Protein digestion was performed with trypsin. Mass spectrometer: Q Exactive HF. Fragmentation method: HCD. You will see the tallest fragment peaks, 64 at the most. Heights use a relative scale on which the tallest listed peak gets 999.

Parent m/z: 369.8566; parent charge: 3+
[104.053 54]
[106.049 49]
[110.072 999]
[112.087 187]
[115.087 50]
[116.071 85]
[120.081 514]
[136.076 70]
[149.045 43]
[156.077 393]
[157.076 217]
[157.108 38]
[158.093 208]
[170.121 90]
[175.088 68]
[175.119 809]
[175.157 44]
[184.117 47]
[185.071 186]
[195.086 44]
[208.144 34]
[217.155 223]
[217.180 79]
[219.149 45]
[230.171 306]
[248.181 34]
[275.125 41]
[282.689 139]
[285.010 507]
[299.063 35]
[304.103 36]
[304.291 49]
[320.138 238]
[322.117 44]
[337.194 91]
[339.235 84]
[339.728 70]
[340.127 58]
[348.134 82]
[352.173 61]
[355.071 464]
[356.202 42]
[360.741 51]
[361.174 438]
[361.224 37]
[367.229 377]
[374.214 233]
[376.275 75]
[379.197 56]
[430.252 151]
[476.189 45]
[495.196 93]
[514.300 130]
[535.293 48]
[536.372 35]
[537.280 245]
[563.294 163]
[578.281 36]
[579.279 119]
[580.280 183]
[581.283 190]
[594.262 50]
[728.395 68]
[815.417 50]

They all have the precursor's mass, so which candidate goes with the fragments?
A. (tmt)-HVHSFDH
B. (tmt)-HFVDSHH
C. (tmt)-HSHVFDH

B, sequence (tmt)-HFVDSHH. The counts of b and y ions that match are 3 for A, 8 for B and 3 for C.

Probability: 98%
Labelled peaks:
156.08 y1
495.20 y4
594.26 y5
367.23 b1
184.12 b1++
514.30 b2
728.40 b4
815.42 b5
275.13 y2-H2O
339.24 a1
322.12 internal-DSH-H2O
340.13 internal-DSH
110.07 immonium H
120.08 immonium F
230.17 tag ion